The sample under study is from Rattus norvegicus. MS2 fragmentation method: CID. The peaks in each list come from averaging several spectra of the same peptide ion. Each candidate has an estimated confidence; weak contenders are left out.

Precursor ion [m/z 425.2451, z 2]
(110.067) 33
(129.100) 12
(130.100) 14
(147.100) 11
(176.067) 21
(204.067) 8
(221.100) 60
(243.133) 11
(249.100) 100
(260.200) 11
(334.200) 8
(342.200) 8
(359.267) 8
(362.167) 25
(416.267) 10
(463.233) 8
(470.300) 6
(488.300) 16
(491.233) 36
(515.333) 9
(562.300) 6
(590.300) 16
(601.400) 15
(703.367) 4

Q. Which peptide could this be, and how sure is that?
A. Q(pyro)HIEVLK
Confidence: high

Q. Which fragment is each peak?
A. b_2 = 249.100 | a_2 = 221.100 | b_4 = 491.233 | b_5 = 590.300 | y_4 = 488.300 | y_5 = 601.400 | y_1-18 = 129.100 | y_2 = 260.200 | int. IE = 243.133 | int. IEV = 342.200 | a_3 = 334.200 | a_4 = 463.233 | y_3 = 359.267 | a_5 = 562.300 | y_4-18 = 470.300 | b_6 = 703.367